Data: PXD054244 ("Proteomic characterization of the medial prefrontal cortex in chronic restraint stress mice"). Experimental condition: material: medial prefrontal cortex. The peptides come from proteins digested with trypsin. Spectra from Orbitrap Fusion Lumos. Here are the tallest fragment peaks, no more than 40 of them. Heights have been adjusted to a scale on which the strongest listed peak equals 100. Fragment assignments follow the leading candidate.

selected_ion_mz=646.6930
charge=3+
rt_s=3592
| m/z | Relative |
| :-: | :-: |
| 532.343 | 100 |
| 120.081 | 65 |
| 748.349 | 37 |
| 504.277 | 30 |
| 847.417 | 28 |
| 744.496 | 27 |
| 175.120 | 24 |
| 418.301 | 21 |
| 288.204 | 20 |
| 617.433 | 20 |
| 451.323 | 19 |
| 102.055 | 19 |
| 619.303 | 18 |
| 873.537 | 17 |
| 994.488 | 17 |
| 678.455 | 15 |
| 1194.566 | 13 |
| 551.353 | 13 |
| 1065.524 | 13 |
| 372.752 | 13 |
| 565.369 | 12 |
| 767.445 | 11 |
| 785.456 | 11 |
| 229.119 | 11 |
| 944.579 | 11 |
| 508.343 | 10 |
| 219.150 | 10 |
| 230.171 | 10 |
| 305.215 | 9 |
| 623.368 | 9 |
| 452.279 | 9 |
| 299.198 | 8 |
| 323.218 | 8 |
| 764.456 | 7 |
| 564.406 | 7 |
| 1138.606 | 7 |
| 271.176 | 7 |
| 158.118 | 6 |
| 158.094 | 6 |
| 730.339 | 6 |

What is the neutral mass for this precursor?
The calculation (m/z − 1.00728) × 3 returns 1937.057 Da.

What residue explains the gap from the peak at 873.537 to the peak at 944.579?
With a residue mass of 71.037, alanine (A) matches the gap of 71.042.

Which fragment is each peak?
175.120 is y1, 288.204 is y2, 504.277 is y4, 619.303 is y5, 748.349 is y6, 847.417 is y7, 994.488 is y8, 1065.524 is y9, 1194.566 is y10, 418.301 is b1, 532.343 is b2, 744.496 is b4, 873.537 is b5, 944.579 is b6, 158.094 is y1-NH3, 271.176 is y2-NH3, 730.339 is y6-H2O, 617.433 is a3, 229.119 is int(VE), 102.055 is Imm-E, 120.081 is Imm-F, 305.215 is cleaved tag

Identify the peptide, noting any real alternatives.
1. (+304.21)-LNLVEAFVEDSELR (confidence 99%)

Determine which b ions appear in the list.
b1, b2, b4, b5 and b6.

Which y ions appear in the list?
y1, y2, y4, y5, y6, y7, y8, y9 and y10.

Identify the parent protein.
DNA mismatch repair protein Msh2 (Msh2, P43247), residues 360 to 373.